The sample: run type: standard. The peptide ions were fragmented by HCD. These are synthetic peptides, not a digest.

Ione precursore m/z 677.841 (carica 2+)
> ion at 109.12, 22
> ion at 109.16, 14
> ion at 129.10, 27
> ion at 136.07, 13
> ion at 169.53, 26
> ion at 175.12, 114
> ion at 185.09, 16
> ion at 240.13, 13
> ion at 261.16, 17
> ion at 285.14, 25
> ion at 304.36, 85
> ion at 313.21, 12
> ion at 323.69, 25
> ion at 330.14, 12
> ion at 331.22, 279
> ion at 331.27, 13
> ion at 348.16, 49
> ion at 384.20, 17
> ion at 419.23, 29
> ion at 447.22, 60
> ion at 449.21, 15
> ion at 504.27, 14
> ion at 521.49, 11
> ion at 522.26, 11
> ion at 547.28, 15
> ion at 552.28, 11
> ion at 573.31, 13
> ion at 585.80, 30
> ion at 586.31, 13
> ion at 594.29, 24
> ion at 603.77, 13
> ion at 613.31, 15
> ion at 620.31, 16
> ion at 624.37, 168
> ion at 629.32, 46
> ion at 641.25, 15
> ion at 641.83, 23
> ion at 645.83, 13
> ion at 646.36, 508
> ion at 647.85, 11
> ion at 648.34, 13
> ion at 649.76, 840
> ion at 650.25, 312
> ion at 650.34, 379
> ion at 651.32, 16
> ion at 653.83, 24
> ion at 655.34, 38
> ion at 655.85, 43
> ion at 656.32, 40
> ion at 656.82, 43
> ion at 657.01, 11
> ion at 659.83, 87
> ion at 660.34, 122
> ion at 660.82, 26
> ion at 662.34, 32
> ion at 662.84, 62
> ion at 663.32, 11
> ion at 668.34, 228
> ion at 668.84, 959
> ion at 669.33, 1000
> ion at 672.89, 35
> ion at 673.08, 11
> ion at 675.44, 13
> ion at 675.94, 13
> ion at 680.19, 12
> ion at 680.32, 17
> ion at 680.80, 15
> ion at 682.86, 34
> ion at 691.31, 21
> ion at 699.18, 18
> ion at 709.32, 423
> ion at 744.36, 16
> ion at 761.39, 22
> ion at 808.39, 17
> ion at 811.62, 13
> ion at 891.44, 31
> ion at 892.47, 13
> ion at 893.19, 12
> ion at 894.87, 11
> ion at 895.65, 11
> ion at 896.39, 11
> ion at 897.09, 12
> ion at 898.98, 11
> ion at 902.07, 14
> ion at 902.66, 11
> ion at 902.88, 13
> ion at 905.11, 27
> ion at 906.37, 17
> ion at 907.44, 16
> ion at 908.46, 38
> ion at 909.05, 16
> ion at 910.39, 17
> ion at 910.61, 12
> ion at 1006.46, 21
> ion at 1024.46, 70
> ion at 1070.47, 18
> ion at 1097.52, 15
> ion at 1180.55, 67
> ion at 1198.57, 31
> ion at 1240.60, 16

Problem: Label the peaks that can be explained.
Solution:
ion	m/z
imm Y	136.07
y1	175.12
b2	185.09
y2-H2O	313.21
y5^2	323.69
b3-H2O	330.14
y2	331.22
b3	348.16
a4	419.23
b4	447.22
y8^2	504.27
y4	547.28
y9^2	585.80
b5	594.29
y10-H2O^2	620.31
y10^2	629.32
y5	646.36
prec-H2O^2	668.84
prec-NH3^2	669.33
b6-H2O	691.31
b6	709.32
y6-NH3	744.36
y6	761.39
b7	808.39
y7-NH3	891.44
y7	908.46
b9-H2O	1006.46
b9	1024.46
b10	1180.55
y10-NH3	1240.60

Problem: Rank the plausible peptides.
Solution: {"PSYVFDVSERR": "99%"}

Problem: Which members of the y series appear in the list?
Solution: y1, y2, y4, y5, y6, y7, y8, y9 and y10.